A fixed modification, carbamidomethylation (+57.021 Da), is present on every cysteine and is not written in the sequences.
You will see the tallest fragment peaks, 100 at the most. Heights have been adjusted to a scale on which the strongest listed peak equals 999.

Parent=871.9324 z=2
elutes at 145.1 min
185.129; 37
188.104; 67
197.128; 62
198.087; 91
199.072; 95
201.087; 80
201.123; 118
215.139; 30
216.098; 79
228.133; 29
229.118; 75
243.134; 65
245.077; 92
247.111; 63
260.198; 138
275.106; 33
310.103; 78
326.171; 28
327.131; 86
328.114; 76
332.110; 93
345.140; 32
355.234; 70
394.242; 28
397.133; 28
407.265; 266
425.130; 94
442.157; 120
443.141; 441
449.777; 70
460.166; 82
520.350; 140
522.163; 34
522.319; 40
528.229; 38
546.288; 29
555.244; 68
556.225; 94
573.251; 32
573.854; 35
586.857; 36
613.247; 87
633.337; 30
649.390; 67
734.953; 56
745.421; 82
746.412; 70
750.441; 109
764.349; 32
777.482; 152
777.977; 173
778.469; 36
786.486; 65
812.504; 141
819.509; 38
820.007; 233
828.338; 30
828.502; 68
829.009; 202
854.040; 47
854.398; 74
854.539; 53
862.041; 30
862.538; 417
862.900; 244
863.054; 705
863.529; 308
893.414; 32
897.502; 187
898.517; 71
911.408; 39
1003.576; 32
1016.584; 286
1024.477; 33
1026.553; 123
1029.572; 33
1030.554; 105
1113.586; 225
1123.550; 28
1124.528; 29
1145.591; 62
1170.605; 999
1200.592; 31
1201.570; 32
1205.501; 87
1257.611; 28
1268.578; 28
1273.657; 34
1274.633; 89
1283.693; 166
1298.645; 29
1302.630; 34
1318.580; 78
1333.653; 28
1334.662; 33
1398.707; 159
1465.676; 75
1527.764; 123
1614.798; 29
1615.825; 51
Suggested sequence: QSEDLGSQ(+0.98)FTEIFIK
ID confidence: near certain, 99%
PTMs: deamidation on Q8; Intensity explained: 48%; Bond coverage: 13 of 14; From protein: General vesicular transport factor p115 (USO1, O60763); Measured neutral mass: 1741.850 Da; Residues whose order the peaks leave open: I14-K15
Assigned peaks:
  1170.605 y_10
  443.141 b_4-NH3
  407.265 y_3
  1113.586 y_9
  897.502 y_7
  1283.693 y_11
  1398.707 y_12
  520.350 y_4
  260.198 y_2
  1527.764 y_13
  1026.553 y_8
  442.157 b_4-H2O
  201.123 DL-CO internal
  750.441 y_6
  199.072 b_2-NH3
  556.225 b_5-NH3
  332.110 SED internal
  245.077 ED internal
  198.087 b_2-H2O
  613.247 b_6-NH3
  1205.501 b_11-H2O
  327.131 b_3-H2O
  460.166 b_4
  216.098 b_2
  1318.580 b_12-H2O
  328.114 b_3-NH3
  229.118 DL internal
  555.244 b_5-H2O
  649.390 y_5
  188.104 a_2
  243.134 EI internal
  573.251 b_5
  345.140 b_3
  215.139 EI-CO internal
  633.337 y_11-H2O^2+
  828.338 b_8-H2O
  1614.798 y_14

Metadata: Source species: Homo sapiens. Conditions of this sample: run type: fraction series; material: cell lysate tryptic digest; method: 2D SCX-RP UHPLC-MS/MS, long gradients; fraction: SCX 10 mM salt step. Enzyme used for proteolysis: trypsin. Fragmentation: HCD.